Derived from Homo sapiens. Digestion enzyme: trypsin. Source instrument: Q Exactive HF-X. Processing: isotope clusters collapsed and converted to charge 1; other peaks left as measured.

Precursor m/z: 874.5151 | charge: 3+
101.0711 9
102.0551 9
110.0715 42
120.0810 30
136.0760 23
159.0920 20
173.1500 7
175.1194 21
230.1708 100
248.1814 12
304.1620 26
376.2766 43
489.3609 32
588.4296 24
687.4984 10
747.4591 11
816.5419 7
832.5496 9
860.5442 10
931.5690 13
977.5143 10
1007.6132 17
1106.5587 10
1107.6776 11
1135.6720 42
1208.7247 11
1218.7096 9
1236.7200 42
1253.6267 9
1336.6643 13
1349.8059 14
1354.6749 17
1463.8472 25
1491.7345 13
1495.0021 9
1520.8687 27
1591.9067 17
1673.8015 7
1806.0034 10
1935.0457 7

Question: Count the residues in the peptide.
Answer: A total of 17 residues.

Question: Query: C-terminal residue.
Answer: Lysine (K).

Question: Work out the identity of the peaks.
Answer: y1+ (376.2766) | y2+ (489.3609) | y3+ (588.4296) | y4+ (687.4984) | y5+ (816.5419) | y6+ (931.5690) | b2+ (747.4591) | b3+ (860.5442) | b4+ (1007.6132) | b5+ (1135.6720) | b6+ (1236.7200) | b7+ (1349.8059) | b8+ (1463.8472) | b9+ (1520.8687) | b10+ (1591.9067) | b12+ (1806.0034) | b13+ (1935.0457) | y16-H2O++ (1107.6776) | b6-H2O+ (1218.7096) | a3+ (832.5496) | a6+ (1208.7247) | imm(Q) (101.0711) | imm(E) (102.0551) | imm(F) (120.0810) | intact tag (230.1708)

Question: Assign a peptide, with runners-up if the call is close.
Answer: (+229.16)-C(+57.02)K(+229.16)IFQTLNGAVDEVVLK(+229.16) (confidence 0.99)

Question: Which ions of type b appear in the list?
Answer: b2, b3, b4, b5, b6, b7, b8, b9, b10, b12 and b13.

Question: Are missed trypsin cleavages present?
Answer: 1 (after K2).

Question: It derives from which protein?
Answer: Procollagen-lysine,2-oxoglutarate 5-dioxygenase 2 (PLOD2, O00469), residues 216 to 232.